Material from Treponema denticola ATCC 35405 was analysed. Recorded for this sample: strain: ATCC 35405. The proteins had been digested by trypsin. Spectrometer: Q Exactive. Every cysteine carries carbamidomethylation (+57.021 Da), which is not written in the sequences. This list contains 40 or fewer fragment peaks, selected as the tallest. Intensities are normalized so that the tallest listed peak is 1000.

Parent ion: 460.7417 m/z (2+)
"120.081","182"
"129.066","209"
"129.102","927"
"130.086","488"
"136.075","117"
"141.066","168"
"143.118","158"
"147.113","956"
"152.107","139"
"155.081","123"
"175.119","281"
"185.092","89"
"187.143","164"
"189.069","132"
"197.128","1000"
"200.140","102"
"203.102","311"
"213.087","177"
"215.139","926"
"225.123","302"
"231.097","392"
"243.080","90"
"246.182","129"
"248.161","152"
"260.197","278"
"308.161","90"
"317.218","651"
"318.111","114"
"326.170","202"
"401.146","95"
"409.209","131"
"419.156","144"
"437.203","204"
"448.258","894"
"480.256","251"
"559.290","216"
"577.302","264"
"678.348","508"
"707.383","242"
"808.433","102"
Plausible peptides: {"ELTEMGLK": "99%"}
Mods: none; Calculated mass: 919.4685 Da; Error: +0.4 ppm; Share of listed intensity explained: 65%; Cleavages seen: 6 of 7; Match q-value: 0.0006; Protein match: Peptidase T (pepT, Q73P74); Observed mass: 919.469 Da
Fragment ions:
mz,ion
147.113,y1
260.197,y2
317.218,y3
448.258,y4
577.302,y5
678.348,y6
129.102,y1-H2O
130.086,y1-NH3
559.290,y5-H2O
225.123,b2-H2O
326.170,b3-H2O
215.139,a2
189.069,MG internal
203.102,TE-CO internal
213.087,TE-H2O internal
231.097,TE internal
318.111,EMG internal
419.156,TEMG internal